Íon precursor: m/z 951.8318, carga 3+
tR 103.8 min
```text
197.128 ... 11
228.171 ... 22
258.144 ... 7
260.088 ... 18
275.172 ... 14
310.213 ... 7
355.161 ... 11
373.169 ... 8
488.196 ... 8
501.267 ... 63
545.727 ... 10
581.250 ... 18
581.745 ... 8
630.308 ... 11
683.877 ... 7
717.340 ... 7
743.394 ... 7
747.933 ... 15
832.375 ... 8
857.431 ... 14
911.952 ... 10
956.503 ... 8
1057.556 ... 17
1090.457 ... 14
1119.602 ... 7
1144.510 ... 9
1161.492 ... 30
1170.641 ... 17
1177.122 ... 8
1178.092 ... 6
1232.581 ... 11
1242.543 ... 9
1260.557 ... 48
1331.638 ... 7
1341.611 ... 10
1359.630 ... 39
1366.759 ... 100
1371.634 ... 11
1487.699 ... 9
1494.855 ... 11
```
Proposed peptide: SGDLDKTDEEAVVKPVLTVNIEPEQK
How sure: confident, 99%
Modifications: none; Chemical formula: C123H205N31O46; Calculated mass: 2852.4655 Da; Precursor error: +2.8 ppm; Share of listed intensity explained: 90%; Precursor neutral mass: 2852.474 Da
Peak labels:
- 275.172: y2+
- 501.267: y4+
- 630.308: y5+
- 743.394: y6+
- 857.431: y7+
- 956.503: y8+
- 1057.556: y9+
- 1170.641: y10+
- 1366.759: y12+
- 683.877: y12++
- 1494.855: y13+
- 747.933: y13++
- 1119.602: y20++
- 260.088: b3+
- 373.169: b4+
- 488.196: b5+
- 717.340: b7+
- 832.375: b8+
- 1090.457: b10+
- 545.727: b10++
- 1161.492: b11+
- 581.250: b11++
- 1260.557: b12+
- 1359.630: b13+
- 1177.122: b22++
- 258.144: y2-NH3+
- 355.161: b4-H2O+
- 1242.543: b12-H2O+
- 1341.611: b13-H2O+
- 1331.638: a13+
- 197.128: internal-PV
- 228.171: internal-VK
- 310.213: internal-PVL

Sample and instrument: The sample material stems from Arabidopsis thaliana. Sample details: material: seedlings; time: 8 days growth, 6 h biotin labelling; medium: liquid medium; extract: streptavidin-purified biotinylated proteins, on-bead trypsin digest. Proteins were proteolysed with trypsin. Instrument for these spectra: Q Exactive Plus.